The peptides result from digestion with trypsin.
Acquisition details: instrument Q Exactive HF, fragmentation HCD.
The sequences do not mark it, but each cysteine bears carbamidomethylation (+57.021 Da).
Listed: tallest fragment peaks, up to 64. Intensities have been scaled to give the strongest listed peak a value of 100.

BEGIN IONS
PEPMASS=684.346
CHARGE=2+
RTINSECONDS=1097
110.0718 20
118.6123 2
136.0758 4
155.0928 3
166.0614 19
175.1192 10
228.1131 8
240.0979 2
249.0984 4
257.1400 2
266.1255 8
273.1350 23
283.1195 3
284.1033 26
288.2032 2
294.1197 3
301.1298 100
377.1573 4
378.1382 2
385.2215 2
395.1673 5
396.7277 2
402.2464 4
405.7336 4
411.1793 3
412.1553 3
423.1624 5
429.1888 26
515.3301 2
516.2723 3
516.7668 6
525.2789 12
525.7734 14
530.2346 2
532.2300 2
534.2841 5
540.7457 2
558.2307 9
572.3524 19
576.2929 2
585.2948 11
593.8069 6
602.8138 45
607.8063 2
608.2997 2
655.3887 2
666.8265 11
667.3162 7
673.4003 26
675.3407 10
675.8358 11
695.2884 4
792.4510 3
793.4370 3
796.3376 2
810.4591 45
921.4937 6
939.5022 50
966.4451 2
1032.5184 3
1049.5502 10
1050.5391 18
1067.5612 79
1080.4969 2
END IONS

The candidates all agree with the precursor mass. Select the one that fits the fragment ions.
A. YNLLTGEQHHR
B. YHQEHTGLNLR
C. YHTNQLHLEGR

(B)
Matched b and y fragment ions: 2 for A, 20 for B and 5 for C.

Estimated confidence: 99%
Assigned peaks:
* 110.0718 = imm(H)
* 136.0758 = imm(Y)
* 175.1192 = y_1+
* 266.1255 = int. HQ
* 273.1350 = a_2+
* 283.1195 = b_2-H2O+
* 288.2032 = y_2+
* 301.1298 = b_2+
* 377.1573 = int. HQE-H2O
* 385.2215 = y_3-NH3+
* 395.1673 = int. HQE
* 396.7277 = y_7-H2O++
* 402.2464 = y_3+
* 405.7336 = y_7++
* 411.1793 = b_3-H2O+
* 429.1888 = b_3+
* 515.3301 = y_4+
* 525.2789 = y_9-H2O++
* 525.7734 = y_9-NH3++
* 530.2346 = a_4+
* 532.2300 = b_9-NH3++
* 534.2841 = y_9++
* 540.7457 = b_9++
* 558.2307 = b_4+
* 572.3524 = y_5+
* 593.8069 = y_10-H2O++
* 602.8138 = y_10++
* 655.3887 = y_6-H2O+
* 673.4003 = y_6+
* 675.3407 = precursor-H2O++
* 675.8358 = precursor-NH3++
* 695.2884 = b_5+
* 792.4510 = y_7-H2O+
* 793.4370 = y_7-NH3+
* 796.3376 = b_6+
* 810.4591 = y_7+
* 921.4937 = y_8-H2O+
* 939.5022 = y_8+
* 966.4451 = b_8+
* 1049.5502 = y_9-H2O+
* 1050.5391 = y_9-NH3+
* 1067.5612 = y_9+
* 1080.4969 = b_9+